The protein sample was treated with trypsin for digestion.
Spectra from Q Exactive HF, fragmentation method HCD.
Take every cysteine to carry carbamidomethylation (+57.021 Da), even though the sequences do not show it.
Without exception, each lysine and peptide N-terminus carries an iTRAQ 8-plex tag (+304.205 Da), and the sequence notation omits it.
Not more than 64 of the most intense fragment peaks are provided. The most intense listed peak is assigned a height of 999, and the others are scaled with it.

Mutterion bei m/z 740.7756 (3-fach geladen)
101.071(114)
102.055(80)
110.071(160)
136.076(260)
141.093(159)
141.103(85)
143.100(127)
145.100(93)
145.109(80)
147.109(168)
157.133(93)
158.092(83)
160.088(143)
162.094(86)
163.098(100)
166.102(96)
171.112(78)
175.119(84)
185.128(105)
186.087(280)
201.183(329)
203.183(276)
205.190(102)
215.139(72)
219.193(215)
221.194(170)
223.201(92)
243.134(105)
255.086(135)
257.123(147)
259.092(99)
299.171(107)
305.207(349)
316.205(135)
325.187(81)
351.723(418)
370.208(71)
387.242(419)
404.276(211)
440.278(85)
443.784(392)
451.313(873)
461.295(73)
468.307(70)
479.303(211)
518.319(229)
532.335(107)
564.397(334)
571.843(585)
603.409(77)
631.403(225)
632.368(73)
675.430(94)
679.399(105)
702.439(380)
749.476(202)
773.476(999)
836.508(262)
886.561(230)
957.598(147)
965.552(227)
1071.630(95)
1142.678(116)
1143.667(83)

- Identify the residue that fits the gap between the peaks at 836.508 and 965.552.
  Observed difference: 129.044. Matching residue: glutamate (E). Residue mass: 129.043.

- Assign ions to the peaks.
  451.313 y1 +K, 564.397 y2 +L, 749.476 y4 +GQ, 836.508 y5 +S, 965.552 y6 +E, 404.276 b1 +V, 518.319 b2 +N, 631.403 b3 +I, 702.439 b4 +A, 773.476 b5 +A, 886.561 b6 +I, 957.598 b7 +A, 1071.630 b8 +N, 1142.678 b9 +A, 675.430 y3-NH3, 603.409 a3, 257.123 int ANA, 299.171 int NIA, 370.208 int NIAA, 101.071 Q immonium, 102.055 E immonium

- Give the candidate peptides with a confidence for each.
  1. VNIAAIANAIESGQLK (99%)

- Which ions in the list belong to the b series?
  b1, b2, b3, b4, b5, b6, b7, b8 and b9.